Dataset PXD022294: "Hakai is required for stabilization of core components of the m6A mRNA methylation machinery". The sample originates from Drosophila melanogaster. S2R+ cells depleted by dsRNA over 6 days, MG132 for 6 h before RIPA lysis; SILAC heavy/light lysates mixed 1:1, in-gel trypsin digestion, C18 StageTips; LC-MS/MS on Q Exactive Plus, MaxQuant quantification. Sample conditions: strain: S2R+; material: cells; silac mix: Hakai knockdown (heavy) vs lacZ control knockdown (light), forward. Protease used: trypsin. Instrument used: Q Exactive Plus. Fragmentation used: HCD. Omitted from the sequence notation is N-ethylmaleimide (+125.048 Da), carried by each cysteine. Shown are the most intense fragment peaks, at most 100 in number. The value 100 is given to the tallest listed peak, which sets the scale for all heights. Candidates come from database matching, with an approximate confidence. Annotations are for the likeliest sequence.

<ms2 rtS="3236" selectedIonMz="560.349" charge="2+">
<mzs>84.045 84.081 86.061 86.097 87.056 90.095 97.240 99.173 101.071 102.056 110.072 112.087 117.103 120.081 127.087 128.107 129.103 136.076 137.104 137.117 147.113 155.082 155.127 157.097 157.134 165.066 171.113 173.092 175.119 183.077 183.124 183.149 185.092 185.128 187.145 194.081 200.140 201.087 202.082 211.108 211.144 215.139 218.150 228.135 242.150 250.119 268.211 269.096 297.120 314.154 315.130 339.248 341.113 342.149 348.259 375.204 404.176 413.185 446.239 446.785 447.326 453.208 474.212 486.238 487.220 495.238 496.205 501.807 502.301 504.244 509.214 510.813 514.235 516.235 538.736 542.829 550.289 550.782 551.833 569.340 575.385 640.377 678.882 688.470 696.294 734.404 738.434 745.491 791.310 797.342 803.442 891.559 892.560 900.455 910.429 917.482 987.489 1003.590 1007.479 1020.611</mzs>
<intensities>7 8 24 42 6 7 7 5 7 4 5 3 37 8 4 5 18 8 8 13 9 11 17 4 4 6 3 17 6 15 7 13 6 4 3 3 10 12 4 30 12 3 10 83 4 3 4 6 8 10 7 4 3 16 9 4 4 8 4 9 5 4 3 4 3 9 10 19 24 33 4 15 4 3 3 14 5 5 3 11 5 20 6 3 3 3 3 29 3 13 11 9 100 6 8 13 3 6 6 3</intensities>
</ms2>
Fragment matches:
155.127 y1 +K[Label:13C(6)15N(2)]
348.259 y3 +GK[Label:13C(6)15N(2)]
447.326 y4 +V
575.385 y5 +Q
688.470 y6 +L
745.491 y7 +G
892.560 y8 +F
446.785 y8++
1020.611 y9 +Q
510.813 y9++
228.135 b2 +VQ
375.204 b3 +F
137.117 y1-H2O
1003.590 y9-NH3
502.301 y9-NH3++
211.108 b2-NH3
200.140 a2
551.833 prec-NH3++
446.239 internal-QFGL
84.045 Q-NH3 immonium
86.097 L/I immonium
101.071 Q immonium
120.081 F immonium
Assignment: VQFGLQVGK[Label:13C(6)15N(2)]K[Label:13C(6)15N(2)]
Chance of being right: 99%
Close rivals: none
Formula: C39[13C]12H86N10[15N]4O13; Monoisotopic mass: 1118.6783 Da; Share of listed intensity explained: 41%; Backbone bonds with an ion: 8 of 9; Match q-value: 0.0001; Protein: Pyruvate kinase (Pyk, O62619); Protein positions: 492-501; Taxon: Drosophila melanogaster